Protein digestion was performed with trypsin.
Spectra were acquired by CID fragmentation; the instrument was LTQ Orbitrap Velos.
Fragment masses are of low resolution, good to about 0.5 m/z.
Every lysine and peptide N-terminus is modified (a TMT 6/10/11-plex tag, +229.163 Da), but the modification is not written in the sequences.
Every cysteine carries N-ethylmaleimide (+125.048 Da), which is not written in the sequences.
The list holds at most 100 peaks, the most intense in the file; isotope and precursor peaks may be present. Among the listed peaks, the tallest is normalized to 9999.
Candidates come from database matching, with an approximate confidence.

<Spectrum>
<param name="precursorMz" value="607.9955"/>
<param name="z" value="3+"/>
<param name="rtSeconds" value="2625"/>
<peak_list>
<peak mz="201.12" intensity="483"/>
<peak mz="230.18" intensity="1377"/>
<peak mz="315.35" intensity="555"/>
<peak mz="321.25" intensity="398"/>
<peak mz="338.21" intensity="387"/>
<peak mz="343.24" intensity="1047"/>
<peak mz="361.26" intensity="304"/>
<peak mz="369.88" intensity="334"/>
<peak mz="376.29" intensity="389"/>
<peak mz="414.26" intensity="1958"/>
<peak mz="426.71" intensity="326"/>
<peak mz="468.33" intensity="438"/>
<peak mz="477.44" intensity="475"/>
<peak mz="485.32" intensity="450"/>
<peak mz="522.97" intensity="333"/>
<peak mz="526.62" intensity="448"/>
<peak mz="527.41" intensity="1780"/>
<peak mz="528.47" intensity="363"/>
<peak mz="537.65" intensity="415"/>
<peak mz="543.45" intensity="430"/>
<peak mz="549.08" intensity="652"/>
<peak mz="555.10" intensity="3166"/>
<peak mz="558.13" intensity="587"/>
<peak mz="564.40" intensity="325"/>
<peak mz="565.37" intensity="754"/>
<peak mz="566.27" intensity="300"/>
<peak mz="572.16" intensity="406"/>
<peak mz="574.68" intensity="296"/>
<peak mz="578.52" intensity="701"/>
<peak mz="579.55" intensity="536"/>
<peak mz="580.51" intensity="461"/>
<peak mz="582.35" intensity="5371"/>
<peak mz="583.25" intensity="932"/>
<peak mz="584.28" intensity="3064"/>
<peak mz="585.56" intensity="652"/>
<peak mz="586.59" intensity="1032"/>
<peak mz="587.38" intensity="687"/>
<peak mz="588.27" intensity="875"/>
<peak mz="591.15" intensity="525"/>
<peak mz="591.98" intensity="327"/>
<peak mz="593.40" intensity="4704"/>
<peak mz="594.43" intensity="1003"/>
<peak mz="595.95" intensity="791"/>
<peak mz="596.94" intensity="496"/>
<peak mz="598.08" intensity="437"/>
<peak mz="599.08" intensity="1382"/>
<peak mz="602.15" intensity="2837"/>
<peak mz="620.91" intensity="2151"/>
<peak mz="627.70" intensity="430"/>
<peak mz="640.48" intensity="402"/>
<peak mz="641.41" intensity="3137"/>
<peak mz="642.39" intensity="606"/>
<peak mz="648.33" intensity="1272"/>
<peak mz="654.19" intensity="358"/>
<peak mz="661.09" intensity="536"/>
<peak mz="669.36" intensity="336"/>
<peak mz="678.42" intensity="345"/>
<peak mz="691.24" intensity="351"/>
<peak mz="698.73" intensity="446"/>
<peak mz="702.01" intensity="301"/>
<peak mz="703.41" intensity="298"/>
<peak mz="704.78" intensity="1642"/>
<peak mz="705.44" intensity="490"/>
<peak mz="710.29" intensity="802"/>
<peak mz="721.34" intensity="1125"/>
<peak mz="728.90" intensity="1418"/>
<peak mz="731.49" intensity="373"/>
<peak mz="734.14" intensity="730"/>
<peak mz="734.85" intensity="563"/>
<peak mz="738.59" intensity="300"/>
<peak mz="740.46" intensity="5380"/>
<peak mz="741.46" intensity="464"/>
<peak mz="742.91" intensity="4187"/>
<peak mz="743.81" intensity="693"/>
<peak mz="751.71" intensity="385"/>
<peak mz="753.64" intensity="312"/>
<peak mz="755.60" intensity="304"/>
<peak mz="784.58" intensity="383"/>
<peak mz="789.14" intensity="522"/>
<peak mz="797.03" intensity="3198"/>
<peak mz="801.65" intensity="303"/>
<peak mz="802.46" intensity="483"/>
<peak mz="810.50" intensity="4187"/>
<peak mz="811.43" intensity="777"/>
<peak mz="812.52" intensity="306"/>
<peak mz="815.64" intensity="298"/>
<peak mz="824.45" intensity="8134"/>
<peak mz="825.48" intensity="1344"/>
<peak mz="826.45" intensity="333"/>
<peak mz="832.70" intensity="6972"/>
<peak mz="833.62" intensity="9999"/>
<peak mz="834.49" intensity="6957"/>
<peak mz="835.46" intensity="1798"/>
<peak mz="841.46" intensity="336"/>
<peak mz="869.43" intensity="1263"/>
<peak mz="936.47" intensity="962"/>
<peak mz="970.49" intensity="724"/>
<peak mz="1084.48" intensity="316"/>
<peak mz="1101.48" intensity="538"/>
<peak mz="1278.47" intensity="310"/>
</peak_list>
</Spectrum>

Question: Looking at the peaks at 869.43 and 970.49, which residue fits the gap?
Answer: For a gap of 101.06, the match is threonine (T), with residue mass 101.05.

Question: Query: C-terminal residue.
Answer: Arginine, R.

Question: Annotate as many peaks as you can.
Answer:
338.21 y2
343.24 b1
414.26 b2
485.32 y3
527.41 b3
528.47 b3+i
582.35 y4
583.25 y4+i
584.28 b4
602.15 prec-H2O^3
620.91 b9^2
641.41 b5
642.39 b5+i
648.33 y10^2
669.36 b10^2
704.78 y11^2
721.34 y5-NH3
740.46 y12^2
742.91 b11^2
824.45 b12^2
869.43 b6
936.47 y7-NH3
970.49 b7
1084.48 b8

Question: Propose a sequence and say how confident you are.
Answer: LALGGCTNRPFYR
Probability: 99%
Other candidates: none in contention